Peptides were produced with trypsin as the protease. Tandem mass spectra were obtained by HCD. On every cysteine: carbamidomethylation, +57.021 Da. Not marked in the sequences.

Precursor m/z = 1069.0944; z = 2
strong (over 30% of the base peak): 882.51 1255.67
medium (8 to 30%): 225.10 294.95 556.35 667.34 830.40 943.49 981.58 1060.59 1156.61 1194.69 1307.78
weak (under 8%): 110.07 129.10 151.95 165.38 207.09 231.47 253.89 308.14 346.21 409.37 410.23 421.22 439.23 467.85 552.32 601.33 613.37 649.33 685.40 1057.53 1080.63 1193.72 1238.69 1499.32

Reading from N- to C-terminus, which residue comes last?
K (lysine).

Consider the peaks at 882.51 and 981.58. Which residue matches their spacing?
The gap comes to 99.07. The residue that fits is valine (V), residue mass 99.07.

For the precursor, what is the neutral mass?
Neutral mass = 2 × (m/z − 1.00728) = 2136.174 Da.

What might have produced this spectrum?
HSTILDYINVVPTAGPLAQK
Confidence in the match: very strong, 99%
Lower-ranked matches: -

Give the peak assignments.
346.21 y3; 556.35 y5; 613.37 y6; 882.51 y9; 981.58 y10; 1080.63 y11; 1194.69 y12; 1307.78 y13; 225.10 b2; 439.23 b4; 552.32 b5; 667.34 b6; 830.40 b7; 943.49 b8; 1057.53 b9; 1156.61 b10; 1255.67 b11; 207.09 b2-H2O; 308.14 b3-H2O; 421.22 b4-H2O; 649.33 b6-H2O; 1060.59 precursor-NH3^2; 110.07 H immonium

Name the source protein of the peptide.
Sialic acid-binding Ig-like lectin 10 (SIGLEC10, Q96LC7), residues 591 to 610.

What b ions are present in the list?
b2, b4, b5, b6, b7, b8, b9, b10 and b11.

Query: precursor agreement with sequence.
theoretical_mz=1069.0862; error=+7.6 ppm.

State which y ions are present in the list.
y3, y5, y6, y9, y10, y11, y12 and y13.